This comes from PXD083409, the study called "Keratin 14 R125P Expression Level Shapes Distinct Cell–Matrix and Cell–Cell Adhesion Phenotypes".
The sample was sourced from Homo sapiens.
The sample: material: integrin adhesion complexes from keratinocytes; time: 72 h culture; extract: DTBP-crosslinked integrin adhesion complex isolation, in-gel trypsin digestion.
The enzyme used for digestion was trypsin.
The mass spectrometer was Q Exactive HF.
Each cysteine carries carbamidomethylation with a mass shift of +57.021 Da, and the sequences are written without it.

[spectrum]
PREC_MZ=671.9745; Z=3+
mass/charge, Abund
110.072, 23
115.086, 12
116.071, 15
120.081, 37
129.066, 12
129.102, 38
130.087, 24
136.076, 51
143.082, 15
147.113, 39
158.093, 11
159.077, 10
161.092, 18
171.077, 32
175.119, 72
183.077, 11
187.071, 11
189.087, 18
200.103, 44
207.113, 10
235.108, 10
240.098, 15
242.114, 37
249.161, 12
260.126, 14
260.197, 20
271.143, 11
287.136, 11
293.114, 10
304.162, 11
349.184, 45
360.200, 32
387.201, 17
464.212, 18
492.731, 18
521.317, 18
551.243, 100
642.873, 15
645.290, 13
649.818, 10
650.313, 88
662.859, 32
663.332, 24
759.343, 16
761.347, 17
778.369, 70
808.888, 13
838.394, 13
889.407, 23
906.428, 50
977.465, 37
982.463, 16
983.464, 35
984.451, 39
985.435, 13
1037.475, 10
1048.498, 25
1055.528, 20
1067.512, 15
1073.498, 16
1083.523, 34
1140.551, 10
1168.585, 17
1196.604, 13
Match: STAYEQSAQAAQQVSDSSR - firm
PTMs: none
Formula: C80H128N26O35
Calculated monoisotopic mass: 2012.9035 Da
Mass error: -0.9 ppm
Intensity explained: 54%
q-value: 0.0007
Precursor neutral mass: 2012.902 Da
Order not shown by the fragments: S1-T2, Y4-Q9
Annotated peaks: int AA-CO = 115.086; imm(Y) = 136.076; int AA = 143.082; y1-NH3 = 158.093; int SA = 159.077; a2 = 161.092; b2-H2O = 171.077; y1 = 175.119; b2 = 189.087; int AQ = 200.103; int AY-CO = 207.113; int AY = 235.108; b3-H2O = 242.114; b3 = 260.126; int AQA = 271.143; int QSA = 287.136; int YE = 293.114; y3 = 349.184; y4 = 464.212; y5 = 551.243; y6 = 650.313; y7-NH3 = 761.347; y7 = 778.369; y8-NH3 = 889.407; y8 = 906.428; y9 = 977.465; y10 = 1048.498